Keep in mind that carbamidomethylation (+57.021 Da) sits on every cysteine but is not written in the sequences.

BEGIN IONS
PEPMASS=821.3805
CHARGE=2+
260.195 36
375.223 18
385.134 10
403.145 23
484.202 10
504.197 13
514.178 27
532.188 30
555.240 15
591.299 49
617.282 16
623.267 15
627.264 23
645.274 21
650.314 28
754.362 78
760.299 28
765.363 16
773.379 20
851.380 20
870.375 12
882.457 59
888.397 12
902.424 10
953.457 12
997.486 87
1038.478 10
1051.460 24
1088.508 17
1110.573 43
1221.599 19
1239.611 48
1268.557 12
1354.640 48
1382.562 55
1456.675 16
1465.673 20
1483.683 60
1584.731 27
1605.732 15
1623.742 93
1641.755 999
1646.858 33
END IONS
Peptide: GTEDELDKYSEDLK
Confidence: almost certain
PTMs: none
Formula: C69H108N16O30
Monoisotopic mass: 1640.7417 Da
Matched intensity: 84%
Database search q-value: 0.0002
From protein: Isoform 2 of Tropomyosin alpha-4 chain (TPM4, P67936-2)
Protein's organism: Homo sapiens
Observed mass: 1640.746 Da
Fragment assignments: y_2 260.195; y_3 375.223; b_4-H2O 385.134; b_4 403.145; a_5 504.197; b_5-H2O 514.178; b_5 532.188; y_5 591.299; a_6 617.282; b_6-H2O 627.264; b_6 645.274; y_6 754.362; b_7 760.299; y_7 882.457; b_8 888.397; y_8 997.486; b_9 1051.460; y_9 1110.573; y_10-H2O 1221.599; y_10 1239.611; y_11 1354.640; b_12 1382.562; y_12-H2O 1465.673; y_12 1483.683; y_13 1584.731; precursor 1641.755

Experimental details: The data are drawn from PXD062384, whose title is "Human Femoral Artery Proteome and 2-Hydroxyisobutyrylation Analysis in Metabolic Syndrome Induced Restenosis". The sample was prepared from Homo sapiens. Proteins were proteolysed with trypsin. MS instrument: timsTOF Pro. Fragments with a clear isotope pattern were recalculated as singly charged ions.